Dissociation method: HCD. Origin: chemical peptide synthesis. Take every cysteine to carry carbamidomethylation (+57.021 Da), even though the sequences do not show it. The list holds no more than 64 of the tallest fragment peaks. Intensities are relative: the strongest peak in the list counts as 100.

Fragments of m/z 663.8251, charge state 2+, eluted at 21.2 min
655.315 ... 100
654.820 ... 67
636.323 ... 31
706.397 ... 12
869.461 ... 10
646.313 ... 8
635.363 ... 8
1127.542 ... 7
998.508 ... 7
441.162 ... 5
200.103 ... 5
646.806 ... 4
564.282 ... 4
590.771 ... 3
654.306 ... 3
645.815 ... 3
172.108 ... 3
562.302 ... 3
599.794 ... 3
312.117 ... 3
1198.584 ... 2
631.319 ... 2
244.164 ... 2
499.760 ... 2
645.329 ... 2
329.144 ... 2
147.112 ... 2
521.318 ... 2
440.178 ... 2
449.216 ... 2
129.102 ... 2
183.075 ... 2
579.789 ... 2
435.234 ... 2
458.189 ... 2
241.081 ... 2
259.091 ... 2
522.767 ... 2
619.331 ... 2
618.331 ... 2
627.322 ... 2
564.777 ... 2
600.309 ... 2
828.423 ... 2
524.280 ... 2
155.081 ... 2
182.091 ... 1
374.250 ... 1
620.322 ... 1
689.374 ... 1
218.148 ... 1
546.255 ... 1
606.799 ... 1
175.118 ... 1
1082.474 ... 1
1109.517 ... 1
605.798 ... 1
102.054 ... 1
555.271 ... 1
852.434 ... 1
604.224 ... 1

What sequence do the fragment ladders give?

Given a precursor m/z of 663.8251 and a charge of 2+, the neutral mass equals 1325.636 Da.

Starting from water plus a proton (19.018), the y series reads from the C-terminus:
y1 147.112: +128.094 = K
y2 218.148: +71.036 = A
y3 374.250: +156.102 = R
y4 521.318: +147.068 = F
y5 635.363: +114.045 = N
y6 706.397: +71.034 = A
y7 869.461: +163.064 = Y
y8 998.508: +129.047 = E
y9 1127.542: +129.034 = E
y10 1198.584: +71.042 = A
Remaining mass between the last y ion and MH+: 128.06 = Q

Beginning at a proton (1.007), read the b ions from the N-terminus:
b2 200.103: +199.096 = possibly A + Q
b3 329.144: +129.041 = E
b4 458.189: +129.045 = E

Peptide match QAEEYANFRAK; calc. mass 1325.636 Da.

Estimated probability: 99%
Peak assignments:
147.112,y1
218.148,y2
374.250,y3
521.318,y4
635.363,y5
706.397,y6
869.461,y7
435.234,y7 2+
998.508,y8
499.760,y8 2+
1127.542,y9
564.282,y9 2+
1198.584,y10
599.794,y10 2+
200.103,b2
329.144,b3
458.189,b4
590.771,b10 2+
129.102,y1-H2O
618.331,y5-NH3
689.374,y6-NH3
852.434,y7-NH3
555.271,y9-H2O 2+
182.091,b2-H2O
183.075,b2-NH3
312.117,b3-NH3
440.178,b4-H2O
441.162,b4-NH3
604.224,b5-NH3
546.255,b9-H2O 2+
172.108,a2
654.820,precursor-H2O 2+
655.315,precursor-NH3 2+
241.081,internal EE-H2O
259.091,internal EE
102.054,E immonium